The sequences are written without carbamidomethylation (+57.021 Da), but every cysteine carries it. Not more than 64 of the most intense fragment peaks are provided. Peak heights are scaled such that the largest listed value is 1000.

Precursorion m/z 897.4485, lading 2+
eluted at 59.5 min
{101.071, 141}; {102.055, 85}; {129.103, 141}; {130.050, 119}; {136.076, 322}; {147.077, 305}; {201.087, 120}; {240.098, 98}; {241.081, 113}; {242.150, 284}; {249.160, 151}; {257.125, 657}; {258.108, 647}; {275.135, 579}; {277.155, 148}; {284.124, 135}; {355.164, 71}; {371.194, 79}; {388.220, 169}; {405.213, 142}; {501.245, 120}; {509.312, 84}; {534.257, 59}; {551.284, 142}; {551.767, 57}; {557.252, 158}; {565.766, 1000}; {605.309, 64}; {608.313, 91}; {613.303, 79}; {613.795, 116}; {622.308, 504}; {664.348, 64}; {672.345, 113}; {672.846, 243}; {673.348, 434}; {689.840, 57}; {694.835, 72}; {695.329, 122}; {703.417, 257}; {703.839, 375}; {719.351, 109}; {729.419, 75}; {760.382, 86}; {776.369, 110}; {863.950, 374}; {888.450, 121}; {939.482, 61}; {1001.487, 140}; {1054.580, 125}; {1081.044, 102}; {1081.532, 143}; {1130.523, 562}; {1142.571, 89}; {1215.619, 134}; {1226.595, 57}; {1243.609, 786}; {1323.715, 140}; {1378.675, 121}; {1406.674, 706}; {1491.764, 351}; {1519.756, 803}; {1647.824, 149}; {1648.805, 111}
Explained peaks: 147.077 [y1 +Q], 275.135 [y2 +Q], 388.220 [y3 +I], 551.284 [y4 +Y], 605.309 [b5], 719.351 [b6 +N], 776.369 [b7 +G], 1001.487 [b9 +PQ], 501.245 [b9++], 1130.523 [b10 +E], 565.766 [b10++], 1243.609 [b11 +I], 622.308 [b11++], 1406.674 [b12 +Y], 703.839 [b12++], 1519.756 [b13 +I], 760.382 [b13++], 1647.824 [b14 +Q], 130.050 [y1-NH3], 257.125 [y2-H2O], 258.108 [y2-NH3], 371.194 [y3-NH3], 534.257 [y4-NH3], 557.252 [b10-NH3++], 613.303 [b11-H2O++], 613.795 [b11-NH3++], 694.835 [b12-H2O++], 695.329 [b12-NH3++], 1215.619 [a11], 1378.675 [a12], 1491.764 [a13], 242.150 [internal IQ], 249.160 [internal IY-CO], 277.155 [internal IY], 355.164 [internal PQE], 405.213 [internal YIQ], 101.071 [Q immonium], 102.055 [E immonium], 136.076 [Y immonium]
Call: RPSYTNGPQEIYIQQ [0.99]
Chemical formula: C79H120N22O26
Theoretical neutral mass: 1792.8744 Da
Error: +4.5 ppm
Intensity explained: 76%
Cleavages seen: 9 of 14
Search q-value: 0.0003
Termini: one end was not made by the enzyme
Stretches of unproven order: R1-T5, P8-Q9

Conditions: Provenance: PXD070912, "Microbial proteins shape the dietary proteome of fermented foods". Sample details: material: tempeh; extract: SDS lysate, S-Trap tryptic peptides. Peptides were produced with trypsin as the protease. Precursors were fragmented using HCD; instrument: Orbitrap Exploris 480.